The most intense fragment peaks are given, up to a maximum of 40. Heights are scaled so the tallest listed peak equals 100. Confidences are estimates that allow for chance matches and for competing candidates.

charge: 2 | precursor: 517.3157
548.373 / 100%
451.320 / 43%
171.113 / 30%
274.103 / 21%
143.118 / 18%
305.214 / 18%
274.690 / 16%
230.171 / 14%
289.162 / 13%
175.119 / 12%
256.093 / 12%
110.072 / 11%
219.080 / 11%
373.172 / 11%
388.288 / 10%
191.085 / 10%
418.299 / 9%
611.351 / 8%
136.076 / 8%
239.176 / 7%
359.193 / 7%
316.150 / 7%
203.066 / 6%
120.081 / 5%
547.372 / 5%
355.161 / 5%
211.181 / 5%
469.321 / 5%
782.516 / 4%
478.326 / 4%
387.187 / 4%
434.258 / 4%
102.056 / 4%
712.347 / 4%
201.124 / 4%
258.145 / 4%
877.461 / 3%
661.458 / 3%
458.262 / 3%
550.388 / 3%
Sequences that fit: {"VASDLPK[+304.2071]": 0.98}
Precursor error: +2.8 ppm | Matched intensity: 60% | From protein: Elongation factor 2 (LOS1, Q9ASR1) | Taxon: Arabidopsis thaliana | Measured neutral mass: 1032.617 Da
Ion assignments: 143.118 (a2), 171.113 (b2), 203.066 (internal-SD), 256.093 (internal-ASD-H2O), 258.145 (b3), 274.103 (internal-ASD), 305.214 (cleaved tag), 316.150 (internal-SDL), 355.161 (b4-H2O), 373.172 (b4), 387.187 (internal-ASDL), 451.320 (y1), 548.373 (y2), 661.458 (y3)

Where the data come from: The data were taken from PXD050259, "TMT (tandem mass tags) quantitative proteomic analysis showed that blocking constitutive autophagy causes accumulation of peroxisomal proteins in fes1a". Taxonomy: Arabidopsis thaliana. Sample details: material: seedlings; medium: MS solid medium. For digestion, trypsin was used. Run on Q Exactive HF, fragmented with HCD.